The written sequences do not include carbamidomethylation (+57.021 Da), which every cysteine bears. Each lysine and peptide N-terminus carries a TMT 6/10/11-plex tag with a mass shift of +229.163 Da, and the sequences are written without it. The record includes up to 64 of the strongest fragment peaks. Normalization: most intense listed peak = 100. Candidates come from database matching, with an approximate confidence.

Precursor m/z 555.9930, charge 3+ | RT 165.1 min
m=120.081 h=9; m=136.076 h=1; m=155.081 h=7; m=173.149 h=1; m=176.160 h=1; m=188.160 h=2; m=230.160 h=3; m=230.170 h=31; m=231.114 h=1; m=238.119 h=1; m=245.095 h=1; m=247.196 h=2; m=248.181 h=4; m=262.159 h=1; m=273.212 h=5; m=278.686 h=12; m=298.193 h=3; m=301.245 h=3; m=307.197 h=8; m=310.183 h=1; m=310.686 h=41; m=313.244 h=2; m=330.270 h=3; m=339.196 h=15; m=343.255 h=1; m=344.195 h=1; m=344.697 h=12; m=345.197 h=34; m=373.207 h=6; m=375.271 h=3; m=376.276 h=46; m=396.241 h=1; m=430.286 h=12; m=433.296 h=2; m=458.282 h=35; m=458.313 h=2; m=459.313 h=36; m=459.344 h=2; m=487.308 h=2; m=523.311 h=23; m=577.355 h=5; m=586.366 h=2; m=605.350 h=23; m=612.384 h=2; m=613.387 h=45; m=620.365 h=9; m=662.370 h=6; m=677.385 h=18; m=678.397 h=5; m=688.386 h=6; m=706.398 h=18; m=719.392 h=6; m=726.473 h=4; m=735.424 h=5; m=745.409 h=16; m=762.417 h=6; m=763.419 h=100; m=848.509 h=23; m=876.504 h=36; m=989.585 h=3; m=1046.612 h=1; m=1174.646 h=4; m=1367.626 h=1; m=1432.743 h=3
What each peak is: immonium F (120.08) | GP internal (155.08) | y(2)-CH4SO^2 (230.16) | intact tag (230.17) | PM[Oxidation] internal (245.10) | y(2)^2 (262.16) | y(3)-CH4SO^2 (278.69) | y(4)-CH4SO^2 (307.20) | y(3)^2 (310.69) | y(4)^2 (339.20) | b(1) (345.20) | y(1) (376.28) | a(2) (430.29) | b(2) (458.28) | y(2)-CH4SO (459.31) | y(2) (523.31) | a(3) (577.36) | b(3) (605.35) | y(4)-CH4SO (613.39) | y(3) (620.37) | y(4) (677.39) | b(4)-H2O (688.39) | b(4) (706.40) | y(5)-CH4SO (726.47) | a(5) (735.42) | b(5)-H2O (745.41) | b(5) (763.42) | a(6) (848.51) | b(6) (876.50) | b(7) (989.59) | b(8) (1046.61)
Candidate sequences:
- DIFTGLIGPM[Oxidation]K | almost certain
Modifications: oxidation on M10; Theoretical neutral mass: 1664.9577 Da; Matched intensity: 87%; Bond coverage: 10 of 10; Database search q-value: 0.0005; From protein: Ceruloplasmin (CP, P00450); Observed mass: 1664.957 Da

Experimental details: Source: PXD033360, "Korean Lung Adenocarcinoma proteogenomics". Species sampled: Homo sapiens. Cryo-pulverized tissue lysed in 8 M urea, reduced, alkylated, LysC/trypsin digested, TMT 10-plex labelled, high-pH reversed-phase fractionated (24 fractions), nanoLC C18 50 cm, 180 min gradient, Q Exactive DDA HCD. Sample details: material: lung tissue; clinical group: never-smoker lung adenocarcinoma without EGFR or ALK alteration; extract: tryptic peptides, high-pH reversed-phase fraction, global proteome; fraction: 23. The proteins underwent trypsin digestion. Measured on Q Exactive (HCD).